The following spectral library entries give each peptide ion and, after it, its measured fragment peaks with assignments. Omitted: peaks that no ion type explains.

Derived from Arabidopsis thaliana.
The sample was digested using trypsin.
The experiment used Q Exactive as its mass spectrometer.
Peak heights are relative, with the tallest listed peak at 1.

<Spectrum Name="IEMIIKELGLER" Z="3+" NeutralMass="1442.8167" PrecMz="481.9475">
<mass>844.49 716.39 215.14 957.56 217.14 243.13 474.26 601.35 587.35 479.29 374.17 665.86 261.09 245.13 175.12 422.74 535.83 233.09 102.05 656.87</mass>
<rel>1.00 0.83 0.78 0.78 0.56 0.55 0.54 0.49 0.41 0.34 0.30 0.28 0.27 0.21 0.16 0.16 0.15 0.12 0.11 0.11</rel>
<ann>"y7" "y6" "a2" "y8" "internal-MI-CO" "b2" "y4" "y10++" "y5" "y8++" "b3" "y11++" "internal-EM" "internal-MI" "y1" "y7++" "y9++" "internal-EM-CO" "imm(E)" "y11-H2O++"</ann>
</Spectrum>
P(correct): 99%

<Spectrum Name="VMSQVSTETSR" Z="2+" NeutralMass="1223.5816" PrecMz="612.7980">
<mass>994.48 680.32 203.12 779.39 231.12 216.10 907.44 593.28 446.21 492.24 363.20 101.07 104.05</mass>
<rel>1.00 0.89 0.87 0.68 0.35 0.30 0.14 0.11 0.08 0.08 0.08 0.08 0.08</rel>
<ann>"y9" "y6" "a2" "y7" "b2" "internal-SQ" "y8" "y5" "b4" "y4" "y3" "imm(Q)" "imm(M)"</ann>
</Spectrum>
P(correct): 99%

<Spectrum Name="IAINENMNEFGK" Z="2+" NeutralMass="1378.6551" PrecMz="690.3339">
<mass>1082.46 185.13 157.13 839.37 129.10 968.41 1195.54 204.13 594.29 351.20 228.14 120.08 480.25 725.32 244.09 200.14 298.21 147.11 358.14 299.17 489.17 130.09 186.12 187.11 216.10 357.18</mass>
<rel>1.00 0.99 0.64 0.47 0.41 0.41 0.33 0.32 0.30 0.27 0.26 0.20 0.17 0.17 0.15 0.14 0.08 0.07 0.05 0.05 0.05 0.05 0.04 0.04 0.04 0.04</rel>
<ann>"y9" "b2" "a2" "y7" "y1-H2O" "y8" "y10" "y2" "y5" "y3" "internal-IN" "imm(F)" "y4" "y6" "internal-NE" "internal-IN-CO" "b3" "y1" "internal-NEN" "internal-AIN" "internal-NENM" "y1-NH3" "y2-H2O" "y2-NH3" "internal-NE-CO" "internal-INE"</ann>
</Spectrum>
P(correct): 99%

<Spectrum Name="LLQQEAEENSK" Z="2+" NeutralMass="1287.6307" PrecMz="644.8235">
<mass>199.18 522.73 934.40 101.07 806.35 677.31 1045.43 917.38 129.10 1062.48 227.17 147.11 355.23 257.12</mass>
<rel>1.00 0.52 0.49 0.49 0.48 0.34 0.25 0.22 0.20 0.17 0.16 0.15 0.15 0.13</rel>
<ann>"a2" "y9-H2O++" "y8" "imm(Q)" "y7" "y6" "y9-NH3" "y8-NH3" "y1-H2O" "y9" "b2" "y1" "b3" "internal-QQ"</ann>
</Spectrum>
P(correct): 99%